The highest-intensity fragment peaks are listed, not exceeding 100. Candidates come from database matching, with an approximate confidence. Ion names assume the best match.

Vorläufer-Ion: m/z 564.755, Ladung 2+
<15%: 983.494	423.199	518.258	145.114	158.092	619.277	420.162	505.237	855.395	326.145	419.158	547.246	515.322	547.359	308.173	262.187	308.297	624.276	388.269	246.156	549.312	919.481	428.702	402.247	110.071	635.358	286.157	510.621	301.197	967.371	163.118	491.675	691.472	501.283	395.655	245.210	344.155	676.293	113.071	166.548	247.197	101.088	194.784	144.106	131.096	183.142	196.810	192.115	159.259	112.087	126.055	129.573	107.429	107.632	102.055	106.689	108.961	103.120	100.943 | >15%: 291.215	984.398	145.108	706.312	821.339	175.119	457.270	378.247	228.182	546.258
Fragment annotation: y1 at 175.119; y5 at 505.237; y6 at 619.277; y7 at 706.312; y8 at 821.339; b1 at 308.173; b2 at 423.199; b4 at 624.276; y1-NH3 at 158.092; y3-NH3 at 344.155; imm(E) at 102.055; imm(R-NH3) at 112.087; whole tag at 145.108
Possible sequences: {"[iTRAQ4plex]-YDSNSGGER": 0.99}
Chemical formula: C42[13C]3H69N14[15N]O19
Theoretical neutral mass: 1127.4965 Da
Explained intensity: 32%
Cleavages seen: 5 of 8
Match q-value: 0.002
Protein match: 26S proteasome regulatory subunit 4 (Psmc1, P62192)
Taxon: Mus musculus
Neutral mass: 1127.495 Da
Residues the ladder does not order: S5-E8

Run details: The sample material stems from Mus musculus. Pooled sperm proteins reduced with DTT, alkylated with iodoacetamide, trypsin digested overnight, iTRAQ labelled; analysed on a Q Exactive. Conditions of this sample: material: sperm; itraq mix: Cmtm4 knockout and wild type. Digestion of the proteins employed trypsin. Instrument: Q Exactive.